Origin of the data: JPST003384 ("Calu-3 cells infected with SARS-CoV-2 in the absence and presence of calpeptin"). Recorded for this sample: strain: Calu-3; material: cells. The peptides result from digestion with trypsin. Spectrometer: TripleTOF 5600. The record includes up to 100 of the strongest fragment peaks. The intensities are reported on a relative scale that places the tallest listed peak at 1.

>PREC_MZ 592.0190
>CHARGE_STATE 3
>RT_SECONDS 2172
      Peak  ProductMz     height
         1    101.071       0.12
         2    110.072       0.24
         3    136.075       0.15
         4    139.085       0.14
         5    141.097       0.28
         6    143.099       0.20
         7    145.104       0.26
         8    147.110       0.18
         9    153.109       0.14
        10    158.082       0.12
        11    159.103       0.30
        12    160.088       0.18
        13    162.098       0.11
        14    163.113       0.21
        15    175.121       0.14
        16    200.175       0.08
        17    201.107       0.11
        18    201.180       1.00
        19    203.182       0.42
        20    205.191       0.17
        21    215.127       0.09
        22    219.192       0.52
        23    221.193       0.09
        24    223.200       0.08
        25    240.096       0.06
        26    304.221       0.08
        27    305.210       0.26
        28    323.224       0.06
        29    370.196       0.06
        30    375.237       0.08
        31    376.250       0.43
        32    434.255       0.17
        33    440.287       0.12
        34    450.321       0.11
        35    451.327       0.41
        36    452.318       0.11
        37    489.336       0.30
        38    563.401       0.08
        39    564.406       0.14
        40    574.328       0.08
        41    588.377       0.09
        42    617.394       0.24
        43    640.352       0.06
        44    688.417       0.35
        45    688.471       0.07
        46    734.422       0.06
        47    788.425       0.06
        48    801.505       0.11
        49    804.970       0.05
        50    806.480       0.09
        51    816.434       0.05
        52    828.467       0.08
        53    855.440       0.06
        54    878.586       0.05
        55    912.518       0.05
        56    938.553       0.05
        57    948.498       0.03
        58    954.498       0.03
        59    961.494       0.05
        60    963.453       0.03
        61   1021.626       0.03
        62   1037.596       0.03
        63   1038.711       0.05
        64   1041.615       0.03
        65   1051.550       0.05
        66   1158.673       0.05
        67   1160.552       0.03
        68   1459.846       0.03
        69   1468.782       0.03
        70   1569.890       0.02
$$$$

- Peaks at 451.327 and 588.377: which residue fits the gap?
  Between the peaks lies a gap of 137.050, matching histidine (H), for which the residue mass is 137.059.

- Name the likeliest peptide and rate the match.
  [iTRAQ8plex]-ALQALQQEHK[iTRAQ8plex] - 99%

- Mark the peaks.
  376.25 b1 | 451.33 y1 | 688.42 b4 | 489.34 b2 | 617.39 b3 | 110.07 Imm-H | 101.07 Imm-Q | 801.51 b5 | 588.38 y2 | 828.47 y4-NH3

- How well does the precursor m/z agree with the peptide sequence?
  m/z calculated: 592.0192. Resulting error: -0.4 ppm.

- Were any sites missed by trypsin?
  Zero.

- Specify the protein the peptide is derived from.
  Vacuolar protein-sorting-associated protein 25 (VPS25, Q9BRG1), residues 152 to 161.

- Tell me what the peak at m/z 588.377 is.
  m/z 588.377, ion y2, the last 2 residues (HK), charge 1+.